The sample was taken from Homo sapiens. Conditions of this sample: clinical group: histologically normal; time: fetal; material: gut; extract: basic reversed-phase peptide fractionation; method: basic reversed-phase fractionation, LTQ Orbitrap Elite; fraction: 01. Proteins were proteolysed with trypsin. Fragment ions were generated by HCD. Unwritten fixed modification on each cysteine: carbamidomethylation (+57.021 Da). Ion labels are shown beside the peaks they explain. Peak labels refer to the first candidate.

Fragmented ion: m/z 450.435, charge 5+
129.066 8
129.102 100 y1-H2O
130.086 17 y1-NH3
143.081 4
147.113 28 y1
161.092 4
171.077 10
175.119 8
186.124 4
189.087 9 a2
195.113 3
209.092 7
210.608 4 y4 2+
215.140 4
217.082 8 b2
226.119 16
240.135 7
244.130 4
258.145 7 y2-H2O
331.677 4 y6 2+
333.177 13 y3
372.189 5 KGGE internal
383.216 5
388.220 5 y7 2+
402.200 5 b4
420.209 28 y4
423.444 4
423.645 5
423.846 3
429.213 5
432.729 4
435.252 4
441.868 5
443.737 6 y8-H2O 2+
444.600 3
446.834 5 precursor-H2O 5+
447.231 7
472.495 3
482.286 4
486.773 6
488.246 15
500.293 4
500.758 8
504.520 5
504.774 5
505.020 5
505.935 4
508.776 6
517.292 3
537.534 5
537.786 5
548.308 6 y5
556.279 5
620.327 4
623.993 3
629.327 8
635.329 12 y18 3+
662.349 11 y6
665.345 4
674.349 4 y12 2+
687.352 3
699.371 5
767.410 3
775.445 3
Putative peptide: TDKGGEKGKEADKEINKSGEK
How sure: firm, 99%
Other candidates: nothing close
Formula: C92H158N28O37
Theoretical neutral mass: 2247.1343 Da
Matched intensity: 53%
Backbone bonds with an ion: 10 of 20
From protein: Protein PBDC1 (PBDC1, Q9BVG4)
Location: 211-231
Taxon: Homo sapiens